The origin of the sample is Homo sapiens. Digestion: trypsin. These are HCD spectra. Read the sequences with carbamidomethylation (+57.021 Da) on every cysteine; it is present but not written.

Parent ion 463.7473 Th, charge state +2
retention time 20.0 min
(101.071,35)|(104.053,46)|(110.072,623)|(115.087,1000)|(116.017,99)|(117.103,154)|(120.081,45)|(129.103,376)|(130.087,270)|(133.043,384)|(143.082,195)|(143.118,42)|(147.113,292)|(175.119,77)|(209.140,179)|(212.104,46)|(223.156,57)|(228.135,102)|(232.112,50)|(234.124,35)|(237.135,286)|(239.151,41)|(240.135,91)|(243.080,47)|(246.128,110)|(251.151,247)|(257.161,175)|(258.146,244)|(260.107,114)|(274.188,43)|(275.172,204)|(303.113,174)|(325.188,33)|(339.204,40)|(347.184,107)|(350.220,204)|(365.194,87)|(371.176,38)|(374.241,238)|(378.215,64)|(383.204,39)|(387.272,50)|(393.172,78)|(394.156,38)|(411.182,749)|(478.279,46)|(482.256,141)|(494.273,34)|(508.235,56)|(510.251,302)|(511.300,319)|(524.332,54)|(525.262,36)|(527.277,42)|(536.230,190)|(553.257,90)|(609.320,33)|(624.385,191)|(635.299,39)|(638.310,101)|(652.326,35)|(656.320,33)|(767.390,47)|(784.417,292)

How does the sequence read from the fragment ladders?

A precursor at m/z 463.7473 with charge 2+ means a neutral mass of 925.480 Da.

y series, C-terminal residue first, counted from water plus a proton (19.018):
y1 147.113: +128.095 = K
y2 275.172: +128.059 = Q
y3 374.241: +99.069 = V
y4 511.300: +137.059 = H
y5 624.385: +113.085 = L/I
y6 784.417: +160.032 = C(+57.02)
Last y ion to whole peptide (MH+): 142.07 = perhaps A + A

b series, read from the N-terminus, starting from a proton (1.007):
b(n) 143.082: +142.075 = perhaps A + A
b(n) 303.113: +160.031 = C(+57.02)
b(n) 553.257: +250.144 = possibly H + L/I
b(n) 652.326: +99.069 = V
What is left from the last b ion to MH+ less water: 256.15 = possibly K + Q

Result: [142.075 Da]CLHVQK, incomplete where a mass is shown. I and L are not distinguished.

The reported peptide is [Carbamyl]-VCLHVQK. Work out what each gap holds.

142.075: [Carbamyl]-V, 142.074 by calculation
Its calculated mass is 925.480 Da, and the precursor gives 925.480.

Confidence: high, 99%
Explained peaks: 101.071 imm. Q, 110.072 imm. H, 115.087 a1+, 129.103 y1-H2O+, 130.087 y1-NH3+, 133.043 imm. C(cam), 143.082 b1+, 147.113 y1+, 209.140 HV-CO internal, 223.156 LH-CO internal, 228.135 VQ internal, 237.135 HV internal, 251.151 LH internal, 257.161 y2-H2O+, 258.146 y2-NH3+, 275.172 y2+, 303.113 b2+, 350.220 LHV internal, 365.194 HVQ internal, 374.241 y3+, 411.182 CLH internal, 478.279 LHVQ internal, 494.273 y4-NH3+, 510.251 CLHV internal, 511.300 y4+, 525.262 a4+, 553.257 b4+, 624.385 y5+, 652.326 b5+, 767.390 y6-NH3+, 784.417 y6+